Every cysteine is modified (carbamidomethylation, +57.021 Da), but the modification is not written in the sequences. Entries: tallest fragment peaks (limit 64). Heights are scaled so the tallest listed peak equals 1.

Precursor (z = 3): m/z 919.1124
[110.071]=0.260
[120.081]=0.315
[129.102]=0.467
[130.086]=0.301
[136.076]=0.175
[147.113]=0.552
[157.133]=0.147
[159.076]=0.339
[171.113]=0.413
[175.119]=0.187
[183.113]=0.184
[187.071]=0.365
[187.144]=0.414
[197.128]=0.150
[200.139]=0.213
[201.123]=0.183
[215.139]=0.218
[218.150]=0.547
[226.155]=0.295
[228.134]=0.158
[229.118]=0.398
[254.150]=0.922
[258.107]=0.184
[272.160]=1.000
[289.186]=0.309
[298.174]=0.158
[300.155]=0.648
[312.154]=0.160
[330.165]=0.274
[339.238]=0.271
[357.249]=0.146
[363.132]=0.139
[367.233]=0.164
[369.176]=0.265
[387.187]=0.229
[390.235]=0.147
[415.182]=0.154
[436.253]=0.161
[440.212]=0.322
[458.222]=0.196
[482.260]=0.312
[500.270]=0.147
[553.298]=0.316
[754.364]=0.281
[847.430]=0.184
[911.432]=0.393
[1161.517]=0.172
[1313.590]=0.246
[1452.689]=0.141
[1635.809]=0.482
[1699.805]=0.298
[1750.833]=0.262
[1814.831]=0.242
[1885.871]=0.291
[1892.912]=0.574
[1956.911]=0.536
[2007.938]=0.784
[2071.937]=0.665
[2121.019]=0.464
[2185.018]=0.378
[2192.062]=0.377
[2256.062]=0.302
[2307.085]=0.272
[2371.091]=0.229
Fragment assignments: 147.113 is y1 | 218.150 is y2 | 289.186 is y3 | 390.235 is y4 | 911.432 is y8 | 1699.805 is y14 | 1814.831 is y15 | 1885.871 is y16 | 1956.911 is y17 | 2071.937 is y18 | 2185.018 is y19 | 2256.062 is y20 | 2371.091 is y21 | 171.113 is b2 | 272.160 is b3 | 500.270 is b5 | 129.102 is y1-H2O | 130.086 is y1-NH3 | 200.139 is y2-H2O | 201.123 is y2-NH3 | 847.430 is y8-CH4SO | 1452.689 is y12-NH3 | 1635.809 is y14-CH4SO | 1750.833 is y15-CH4SO | 1892.912 is y17-CH4SO | 2007.938 is y18-CH4SO | 2121.019 is y19-CH4SO | 2192.062 is y20-CH4SO | 2307.085 is y21-CH4SO | 254.150 is b3-H2O | 367.233 is b4-H2O | 482.260 is b5-H2O | 553.298 is b6-H2O | 159.076 is internal-GT | 187.071 is internal-DA | 187.144 is internal-TL-CO | 197.128 is internal-TL-H2O | 215.139 is internal-TL | 229.118 is internal-LD | 258.107 is internal-DAA | 300.155 is internal-LDA | 312.154 is internal-TLD-H2O | 330.165 is internal-TLD | 363.132 is internal-M[+15.9949]NT | 387.187 is internal-GTLD | 415.182 is internal-DALD | 136.076 is immonium Y
Proposed peptide: LGTLDALDAADTEW[+31.9898]ALRPYM[+15.9949]NTAAK
ID confidence: probable, 85%
Mods: dioxidation on W14 and oxidation on M20
Calculated mass: 2754.3171 Da
Precursor mass error: -0.6 ppm

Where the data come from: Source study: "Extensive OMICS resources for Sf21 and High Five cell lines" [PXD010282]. Species listed for the study: Spodoptera frugiperda and Trichoplusia ni. Recorded for this sample: strain: Sf21; material: cells; extract: tryptic peptides, high pH reversed-phase prefractionated; method: MaxQuant Andromeda peak list, HCD FTMS. The digest was prepared with trypsin. Where isotope peaks gave a fragment's charge, it was converted to its singly charged m/z.